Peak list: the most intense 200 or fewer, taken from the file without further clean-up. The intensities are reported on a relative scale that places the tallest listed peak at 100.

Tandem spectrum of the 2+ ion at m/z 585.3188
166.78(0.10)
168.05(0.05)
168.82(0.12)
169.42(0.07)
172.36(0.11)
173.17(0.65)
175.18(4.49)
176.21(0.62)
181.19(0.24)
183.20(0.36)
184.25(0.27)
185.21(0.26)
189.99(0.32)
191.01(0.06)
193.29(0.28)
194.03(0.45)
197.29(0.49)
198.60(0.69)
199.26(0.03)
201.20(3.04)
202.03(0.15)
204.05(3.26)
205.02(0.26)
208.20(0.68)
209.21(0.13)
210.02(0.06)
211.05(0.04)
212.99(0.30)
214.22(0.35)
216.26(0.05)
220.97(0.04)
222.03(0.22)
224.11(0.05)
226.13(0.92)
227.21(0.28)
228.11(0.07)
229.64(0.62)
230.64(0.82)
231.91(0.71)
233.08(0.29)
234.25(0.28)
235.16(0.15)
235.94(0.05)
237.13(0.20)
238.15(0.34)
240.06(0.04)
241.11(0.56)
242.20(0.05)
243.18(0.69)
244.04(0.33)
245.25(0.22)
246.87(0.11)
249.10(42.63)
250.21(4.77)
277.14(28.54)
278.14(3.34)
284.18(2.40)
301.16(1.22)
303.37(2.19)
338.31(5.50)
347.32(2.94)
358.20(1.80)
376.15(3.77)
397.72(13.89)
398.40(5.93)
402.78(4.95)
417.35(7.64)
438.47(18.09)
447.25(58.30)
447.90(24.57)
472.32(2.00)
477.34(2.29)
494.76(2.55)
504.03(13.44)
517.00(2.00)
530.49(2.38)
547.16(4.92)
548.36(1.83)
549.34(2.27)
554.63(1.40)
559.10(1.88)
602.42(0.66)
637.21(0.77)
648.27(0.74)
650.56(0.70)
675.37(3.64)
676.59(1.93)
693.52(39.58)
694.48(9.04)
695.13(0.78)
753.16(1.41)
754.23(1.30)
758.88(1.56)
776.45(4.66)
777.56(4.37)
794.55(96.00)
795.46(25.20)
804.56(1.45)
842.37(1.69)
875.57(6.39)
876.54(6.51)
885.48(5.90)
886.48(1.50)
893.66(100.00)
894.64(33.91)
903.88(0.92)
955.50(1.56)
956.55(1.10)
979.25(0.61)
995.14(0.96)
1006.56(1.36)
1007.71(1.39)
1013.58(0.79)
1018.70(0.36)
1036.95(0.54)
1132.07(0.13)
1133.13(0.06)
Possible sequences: {"YIVTEFNKR": 0.99}
Modifications: none; Elemental formula: C54H84N14O15; Calculated mass: 1168.6241 Da; Residues whose order the peaks leave open: E5-F6
Interpreted peaks:
y1: 175.18
a2: 249.10
b2: 277.14
y2: 303.37
y5-H2O++: 338.31
y5++: 347.32
y6++: 397.72
y3: 417.35
y7-H2O++: 438.47
y7++: 447.25
b4: 477.34
y8++: 504.03
y5-H2O: 675.37
y5: 693.52
y5 isotope: 694.48
y6-H2O: 776.45
y6: 794.55
y6 isotope: 795.46
y7-H2O: 875.57
y7-NH3: 876.54
y7: 893.66
y7 isotope: 894.64

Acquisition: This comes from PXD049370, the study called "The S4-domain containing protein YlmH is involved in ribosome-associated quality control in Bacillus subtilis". The sample was sourced from Bacillus subtilis subsp. subtilis str. 168. Conditions of this sample: strain: 168; material: cells; medium: LB; extract: anti-FLAG affinity pull-down, in-gel tryptic digest. The digest was prepared with trypsin. Note that the instrument was Q Exactive Plus. Fragment tolerance: 0.5 m/z.